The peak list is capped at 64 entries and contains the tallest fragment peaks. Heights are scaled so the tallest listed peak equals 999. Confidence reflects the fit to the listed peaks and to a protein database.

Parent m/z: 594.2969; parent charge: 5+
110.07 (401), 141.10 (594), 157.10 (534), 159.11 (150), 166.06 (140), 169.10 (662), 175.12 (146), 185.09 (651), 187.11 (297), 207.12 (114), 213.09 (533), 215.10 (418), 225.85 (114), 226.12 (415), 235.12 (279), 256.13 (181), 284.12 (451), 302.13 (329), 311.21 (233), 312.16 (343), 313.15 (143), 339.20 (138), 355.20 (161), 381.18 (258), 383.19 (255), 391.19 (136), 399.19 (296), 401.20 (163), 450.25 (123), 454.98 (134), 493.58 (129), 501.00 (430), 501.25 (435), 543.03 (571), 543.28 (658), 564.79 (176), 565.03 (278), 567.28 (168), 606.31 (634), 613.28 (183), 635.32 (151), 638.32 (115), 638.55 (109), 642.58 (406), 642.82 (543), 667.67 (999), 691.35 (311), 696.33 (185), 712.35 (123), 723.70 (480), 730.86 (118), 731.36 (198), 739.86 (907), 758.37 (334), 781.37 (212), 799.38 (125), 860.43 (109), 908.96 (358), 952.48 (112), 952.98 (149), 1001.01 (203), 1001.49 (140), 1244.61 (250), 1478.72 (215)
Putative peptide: VDSVPDVSPAPSPAGIPHGSQTIGNHFQR (confidence 99%)
Modifications: none | Formula: C129H199N39O42 | Backbone bonds with an ion: 15 of 28 | Source protein: AT-rich interactive domain-containing protein 2 (ARID2, Q68CP9)
Annotated peaks: 110.07 -> imm H, 141.10 -> internal PA-CO, 157.10 -> internal SP-CO, 169.10 -> internal PA, 175.12 -> y1, 185.09 -> internal SP, 187.11 -> a2, 207.12 -> internal PH-CO, 213.09 -> internal PD, 215.10 -> b2, 226.12 -> internal PAG, 235.12 -> internal PH, 256.13 -> internal SPA, 284.12 -> b3-H2O, 302.13 -> b3, 312.16 -> internal VPD, 313.15 -> internal SPAG, 339.20 -> internal PAGI, 355.20 -> internal VSPA, 383.19 -> b4-H2O, 399.19 -> internal DSVP, 401.20 -> b4, 450.25 -> y3, 493.58 -> y13³⁺, 567.28 -> internal PDVSPA, 606.31 -> y17³⁺, 613.28 -> b6, 635.32 -> y18³⁺, 667.67 -> y19³⁺, 712.35 -> b7, 723.70 -> y21³⁺, 730.86 -> y13-H2O²⁺, 731.36 -> y13-NH3²⁺, 739.86 -> y13²⁺, 758.37 -> y6, 781.37 -> b8-H2O, 799.38 -> b8, 860.43 -> y16²⁺, 908.96 -> y17²⁺, 952.48 -> y18²⁺, 952.98 -> y18²⁺ 13C, 1001.01 -> y19²⁺, 1244.61 -> y11, 1478.72 -> y13

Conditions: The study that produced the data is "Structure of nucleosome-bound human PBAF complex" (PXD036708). In terms of species, the sample is from Homo sapiens. Proteolysis was carried out with trypsin. Fragmentation: HCD; instrument: Q Exactive.